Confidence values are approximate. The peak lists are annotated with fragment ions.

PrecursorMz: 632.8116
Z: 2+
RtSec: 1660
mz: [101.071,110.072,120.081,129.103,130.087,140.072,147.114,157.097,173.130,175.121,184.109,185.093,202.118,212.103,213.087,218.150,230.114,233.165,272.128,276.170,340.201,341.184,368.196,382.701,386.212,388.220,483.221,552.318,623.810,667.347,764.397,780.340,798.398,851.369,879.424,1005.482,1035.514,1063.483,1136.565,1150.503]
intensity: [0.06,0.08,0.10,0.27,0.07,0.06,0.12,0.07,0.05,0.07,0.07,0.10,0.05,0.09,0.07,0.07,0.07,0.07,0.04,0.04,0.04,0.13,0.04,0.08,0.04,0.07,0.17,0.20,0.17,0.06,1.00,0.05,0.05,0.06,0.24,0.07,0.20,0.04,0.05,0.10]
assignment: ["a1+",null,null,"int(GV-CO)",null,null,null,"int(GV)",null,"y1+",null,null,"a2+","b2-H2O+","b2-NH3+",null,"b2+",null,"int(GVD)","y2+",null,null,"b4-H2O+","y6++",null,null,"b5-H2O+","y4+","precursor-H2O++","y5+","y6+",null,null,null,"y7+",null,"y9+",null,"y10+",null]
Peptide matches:
- QTGVDPDYITR (prob. 99%)
PTMs: none
Calculated monoisotopic mass: 1263.6095 Da
Backbone bonds with an ion: 8 of 10
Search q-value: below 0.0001
Species: Saccharomyces cerevisiae
Precursor neutral mass: 1263.609 Da
Order taken from the database: G3-V4, Y8-I9

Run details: The sample derives from Saccharomyces cerevisiae. Sample conditions: material: mitochondria; method: Orbitrap Exploris 480, DDA positive mode. The protein sample was treated with trypsin for digestion.